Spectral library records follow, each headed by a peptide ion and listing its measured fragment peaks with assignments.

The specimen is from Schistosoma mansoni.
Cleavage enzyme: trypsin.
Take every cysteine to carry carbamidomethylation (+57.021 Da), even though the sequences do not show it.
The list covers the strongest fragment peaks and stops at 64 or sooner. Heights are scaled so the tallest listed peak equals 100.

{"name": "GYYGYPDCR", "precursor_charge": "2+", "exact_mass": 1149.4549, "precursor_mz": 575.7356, "peaks": [[84.0447, 2], [84.0812, 15], [86.0970, 29], [87.0556, 2], [88.0401, 2, "imm(D)"], [91.0548, 2], [102.0553, 2], [110.0716, 7], [112.0874, 2, "imm(R-NH3)"], [119.0492, 3], [120.0809, 6], [129.1023, 16], [130.0863, 2], [133.0609, 6], [136.0757, 100, "imm(Y)"], [143.1180, 2], [147.1067, 1], [147.1129, 6], [158.0922, 3, "y1-NH3"], [170.6116, 1], [171.1135, 2], [173.1284, 6], [175.1191, 14, "y1"], [179.0482, 2], [185.1647, 3], [187.1441, 2], [193.0971, 30, "a2"], [198.5719, 5], [198.5835, 2], [200.1394, 2], [201.1230, 3], [213.0866, 1, "internal-PD"], [221.0919, 10, "b2"], [226.1198, 1], [233.0916, 1], [237.1351, 2], [243.1093, 2], [247.0558, 1], [248.0687, 2, "internal-DC-CO"], [270.1085, 2], [276.0656, 2, "internal-DC"], [278.1129, 2], [279.8565, 1], [282.7142, 1], [299.1380, 2], [311.1388, 7], [318.1231, 4, "y2-NH3"], [318.1454, 1, "internal-GYP"], [335.1493, 63, "y2"], [339.1336, 9], [342.7502, 1], [382.4192, 1], [404.8495, 2], [413.1812, 2], [429.1842, 2], [441.5656, 2], [530.2050, 3, "y4-NH3"], [540.0476, 2], [547.2296, 40, "y4"], [710.2930, 4, "y5"], [767.3130, 47, "y6"], [788.3716, 3], [930.3725, 20, "y7"], [947.4614, 2]]}
How sure: 0.99

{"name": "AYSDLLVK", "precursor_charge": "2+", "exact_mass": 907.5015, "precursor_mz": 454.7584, "peaks": [[70.0659, 11], [72.0816, 8, "imm(V)"], [84.0816, 6, "imm(K-NH3)"], [86.0970, 31, "imm(L/I)"], [104.0533, 8], [120.0809, 1], [129.1027, 8, "y1-H2O"], [130.0868, 4, "y1-NH3"], [136.0760, 100, "imm(Y)"], [146.0638, 1], [147.1130, 10, "y1"], [175.1193, 4], [185.1655, 2], [191.0855, 2], [198.3797, 2], [203.0666, 2, "internal-SD"], [207.1130, 68, "a2"], [219.0804, 1], [227.1758, 4, "internal-LL"], [228.1349, 2], [228.1705, 1, "y2-H2O"], [229.1188, 2, "internal-DL"], [233.1293, 2], [235.1076, 6, "b2"], [244.1660, 3], [246.1815, 14, "y2"], [288.1558, 3], [316.1505, 37, "internal-SDL"], [341.2200, 1], [342.2037, 2, "internal-DLL"], [359.2651, 7, "y3"], [366.1298, 2, "internal-YSD"], [401.2405, 3], [411.2255, 1], [415.2191, 1], [429.2347, 20, "internal-SDLL"], [472.3506, 9, "y4"], [479.2137, 1, "internal-YSDL"], [490.2422, 4], [528.3044, 3], [587.3762, 4, "y5"], [589.3087, 3], [590.3151, 5], [646.3353, 1], [647.3387, 2], [674.4095, 37, "y6"], [684.3959, 2], [689.3826, 1], [776.4155, 4], [819.4655, 1, "y7-H2O"], [837.4716, 2, "y7"]]}
How sure: 0.99

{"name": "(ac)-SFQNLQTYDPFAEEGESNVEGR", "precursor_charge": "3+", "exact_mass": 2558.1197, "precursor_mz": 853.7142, "peaks": [[187.0717, 4, "internal-EG"], [201.0871, 7, "internal-AE"], [212.1028, 3, "internal-QT-H2O"], [213.0873, 3, "internal-DP"], [217.1334, 21, "internal-PF-CO"], [228.1345, 3, "internal-NL"], [230.1136, 4, "internal-QT"], [232.1407, 29, "y2"], [237.1235, 3], [242.1497, 3, "internal-LQ"], [243.1090, 8, "internal-QN"], [245.1282, 12, "internal-PF"], [259.0931, 3, "internal-EE"], [259.1074, 21, "b2-H2O"], [276.1343, 28, "internal-FQ"], [277.1188, 6, "b2"], [279.0982, 5, "internal-YD"], [294.1445, 6], [316.1650, 10, "internal-PFA"], [339.1672, 4], [356.1937, 4, "internal-QNL"], [361.1823, 15, "y3"], [373.1513, 9], [380.1458, 4, "internal-TYD"], [387.1668, 6, "b3-H2O"], [390.1767, 10, "internal-FQN"], [394.4102, 3], [394.4492, 2], [405.1769, 9, "b3"], [432.2576, 4], [445.2084, 6, "internal-PFAE"], [460.2525, 6, "y4"], [490.1940, 7], [501.2092, 3, "b4-H2O"], [502.1924, 11, "b4-NH3"], [503.2619, 3, "internal-FQNL"], [519.2202, 26, "b4"], [574.2949, 10, "y5"], [614.2928, 8, "b5-H2O"], [615.2784, 4, "b5-NH3"], [632.3041, 31, "b5"], [661.3259, 48, "y6"], [790.3686, 17, "y7"], [808.3755, 10], [843.3983, 5, "b7-H2O"], [844.3851, 3, "b7-NH3"], [847.3907, 100, "y8"], [861.4115, 3, "b7"], [958.4218, 13, "y9-H2O"], [976.4304, 61, "y9"], [1087.4570, 13, "y10-H2O"], [1105.4731, 58, "y10"], [1121.4956, 3, "b9-H2O"], [1176.5114, 54, "y11"], [1275.6173, 16], [1323.5801, 9, "y12"], [1402.6172, 3, "y13-H2O"], [1403.6060, 5, "y13-NH3"], [1420.6321, 50, "y13"], [1535.6501, 6, "y14"], [1577.4224, 3], [1577.6250, 12], [1577.9246, 11], [1787.3098, 2]]}
How sure: 0.99

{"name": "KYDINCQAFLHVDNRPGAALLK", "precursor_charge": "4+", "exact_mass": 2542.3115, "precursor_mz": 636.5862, "peaks": [[175.1171, 22], [185.1647, 14], [198.3629, 29], [201.1235, 55], [203.1031, 18], [207.1132, 14], [228.1349, 17], [231.0978, 14], [237.1346, 8], [243.1093, 15], [244.0929, 29], [246.1270, 33], [247.1445, 11], [251.1506, 13], [256.1298, 8], [260.1970, 37, "y2"], [274.1224, 12], [292.1660, 8, "b2"], [300.1562, 10], [348.1717, 16], [356.1571, 8], [373.1922, 9], [373.2818, 15, "y3"], [376.1667, 8], [398.2192, 8, "internal-FLH"], [398.8907, 8], [407.1950, 8, "b3"], [470.2916, 11, "y9++"], [520.2797, 17, "b4"], [532.2776, 10], [617.2948, 9, "b5-NH3"], [619.2513, 9], [634.3247, 10, "b5"], [669.4323, 17, "y7"], [680.3860, 19], [689.3936, 27], [745.3865, 26], [786.5115, 10], [803.4811, 18], [843.5308, 100], [858.4692, 10], [859.4711, 27], [894.4804, 9], [918.5072, 26], [939.5756, 29, "y9"], [972.5710, 52], [993.4402, 31, "b8"], [1003.5476, 12], [1054.5980, 35, "y10"], [1073.6213, 81], [1140.5110, 9, "b9"], [1144.6221, 22], [1153.6636, 34, "y11"], [1222.6542, 8], [1254.5917, 11], [1290.7222, 50, "y12"], [1291.7097, 11], [1595.3210, 19], [1595.5465, 42], [1595.8561, 21], [1810.7665, 8], [2053.8130, 9], [2270.2573, 9], [2276.9084, 9]]}
How sure: 0.99